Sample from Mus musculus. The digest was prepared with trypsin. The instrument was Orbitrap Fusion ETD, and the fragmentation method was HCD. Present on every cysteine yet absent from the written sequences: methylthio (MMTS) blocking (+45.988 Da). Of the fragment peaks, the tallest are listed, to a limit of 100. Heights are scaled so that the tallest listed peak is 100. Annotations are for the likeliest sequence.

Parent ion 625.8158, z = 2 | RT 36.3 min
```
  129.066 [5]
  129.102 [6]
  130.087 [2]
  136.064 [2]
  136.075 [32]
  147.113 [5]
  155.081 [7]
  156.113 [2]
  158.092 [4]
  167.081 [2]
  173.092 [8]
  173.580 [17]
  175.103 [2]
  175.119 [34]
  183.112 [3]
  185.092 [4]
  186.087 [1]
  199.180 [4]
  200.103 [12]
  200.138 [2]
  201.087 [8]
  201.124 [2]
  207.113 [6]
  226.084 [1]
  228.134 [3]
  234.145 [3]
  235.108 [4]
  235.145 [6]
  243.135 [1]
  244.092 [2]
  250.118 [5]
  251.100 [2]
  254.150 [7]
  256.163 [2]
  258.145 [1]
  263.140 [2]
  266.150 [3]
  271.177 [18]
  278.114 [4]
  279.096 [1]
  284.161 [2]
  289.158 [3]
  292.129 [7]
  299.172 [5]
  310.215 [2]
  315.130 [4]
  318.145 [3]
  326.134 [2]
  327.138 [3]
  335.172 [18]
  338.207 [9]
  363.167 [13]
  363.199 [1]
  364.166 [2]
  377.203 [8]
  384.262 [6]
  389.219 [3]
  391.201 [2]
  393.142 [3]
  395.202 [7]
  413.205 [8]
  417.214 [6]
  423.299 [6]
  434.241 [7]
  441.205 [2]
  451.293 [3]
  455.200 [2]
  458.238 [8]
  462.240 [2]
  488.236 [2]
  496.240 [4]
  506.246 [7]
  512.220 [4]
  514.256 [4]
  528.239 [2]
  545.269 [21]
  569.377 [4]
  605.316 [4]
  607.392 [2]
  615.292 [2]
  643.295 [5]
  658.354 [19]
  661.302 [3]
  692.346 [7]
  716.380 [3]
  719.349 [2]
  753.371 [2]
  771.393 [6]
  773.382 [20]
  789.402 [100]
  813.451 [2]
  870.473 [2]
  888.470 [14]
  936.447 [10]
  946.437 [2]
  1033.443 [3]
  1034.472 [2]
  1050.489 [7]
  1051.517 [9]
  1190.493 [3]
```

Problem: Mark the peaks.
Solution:
  789.402 y(7)+
  136.075 imm(Y)
  335.172 a(4)+
  888.470 y(8)+
  363.167 b(4)+
  200.103 b(3)+
  1051.517 y(9)+
  413.205 int PSVE
  377.203 y(3)+
  395.202 y(7)++
  434.241 a(5)+
  692.346 y(6)+
  506.246 y(4)+
  292.129 int GAY
  129.102 y(1)-H2O+
  771.393 y(7)-H2O+
  147.113 y(1)+
  129.066 b(2)+
  643.295 int PSVETE
  605.316 y(5)+
  266.150 int VPS-H2O
  130.087 y(1)-NH3+
  284.161 int VPS
  462.240 b(5)+
  488.236 y(4)-H2O+
  258.145 y(2)-H2O+

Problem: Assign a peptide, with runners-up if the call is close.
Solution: {"AGAYVPSVETEK": "99%"}

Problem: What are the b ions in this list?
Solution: b2, b3, b4 and b5.